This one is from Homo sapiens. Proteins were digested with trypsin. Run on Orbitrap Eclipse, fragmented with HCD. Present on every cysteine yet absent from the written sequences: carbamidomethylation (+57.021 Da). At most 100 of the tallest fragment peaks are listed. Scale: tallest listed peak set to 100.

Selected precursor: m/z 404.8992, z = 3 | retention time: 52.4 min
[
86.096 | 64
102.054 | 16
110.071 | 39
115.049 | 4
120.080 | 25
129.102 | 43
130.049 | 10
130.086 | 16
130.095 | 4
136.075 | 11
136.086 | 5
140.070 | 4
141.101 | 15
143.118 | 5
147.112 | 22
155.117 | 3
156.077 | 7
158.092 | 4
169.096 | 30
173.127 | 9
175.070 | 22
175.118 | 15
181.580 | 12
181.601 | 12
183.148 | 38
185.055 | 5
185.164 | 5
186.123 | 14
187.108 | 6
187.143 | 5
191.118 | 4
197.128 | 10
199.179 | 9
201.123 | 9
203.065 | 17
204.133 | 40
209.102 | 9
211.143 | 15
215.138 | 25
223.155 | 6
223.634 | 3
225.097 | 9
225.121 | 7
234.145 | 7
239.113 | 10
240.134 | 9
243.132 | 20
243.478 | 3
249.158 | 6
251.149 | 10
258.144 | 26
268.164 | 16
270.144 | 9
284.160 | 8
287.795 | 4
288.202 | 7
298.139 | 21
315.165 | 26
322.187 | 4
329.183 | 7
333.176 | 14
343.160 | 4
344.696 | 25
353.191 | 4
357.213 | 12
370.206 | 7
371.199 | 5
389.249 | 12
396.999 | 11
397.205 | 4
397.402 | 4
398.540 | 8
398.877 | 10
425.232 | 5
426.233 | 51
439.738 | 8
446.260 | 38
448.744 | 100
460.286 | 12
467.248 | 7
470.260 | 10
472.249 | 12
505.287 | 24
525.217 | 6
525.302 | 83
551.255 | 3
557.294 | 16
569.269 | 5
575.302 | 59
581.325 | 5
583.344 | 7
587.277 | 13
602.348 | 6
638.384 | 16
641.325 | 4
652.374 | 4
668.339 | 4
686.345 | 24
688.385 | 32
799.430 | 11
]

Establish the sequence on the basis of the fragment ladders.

Precursor at m/z 404.8992 and 3+, hence neutral mass 1211.676 Da.

The y ladder begins at 19.018 (water plus a proton) and is read from the C-terminus:
y1 147.112: +128.094 = K
y2 204.133: +57.021 = G
y3 333.176: +129.043 = E
y4 446.260: +113.084 = L/I
y5 575.302: +129.042 = E
y6 688.385: +113.083 = L/I
The gap from the last y ion to the whole peptide (MH+) is 524.30, which corresponds to unidentified residues

b series, N-terminal residue first, counted from a proton (1.007):
b2 258.144: +257.137 = a gap (could be E + K, or R + T, in either order)
b4 426.233: +168.089 = a gap (could be A + P, in either order)
b5 525.302: +99.069 = V
b6 638.384: +113.082 = L/I

The steps fix (257.137 Da)(168.089 Da)VLELEGK, where a mass stands for residues that they leave open. L stands for leucine or isoleucine, which have the same mass.

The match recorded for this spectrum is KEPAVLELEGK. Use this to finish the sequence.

- KE: calculated 257.138, observed 257.137
- PA: calculated 168.090, observed 168.089
Calculated mass 1211.676 Da; observed 1211.676 Da.

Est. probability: 0.99
Annotated peaks: b5 at 525.302, imm. L/I at 86.096, y5 at 575.302, b4 at 426.233, y1-H2O at 129.102, y2 at 204.133, y4 at 446.260, y6 at 688.385, b3-H2O^2 at 169.096, b2 at 258.144, y3-H2O at 315.165, y6^2 at 344.696, y1 at 147.112, internal-EPA at 298.139, imm. E at 102.054, internal-PAV at 268.164, y5-H2O at 557.294, b6 at 638.384, y1-NH3 at 130.086, y3 at 333.176, y2-H2O at 186.123, b2-H2O at 240.134, y2-NH3 at 187.108, internal-EPAV at 397.205, y4^2 at 223.634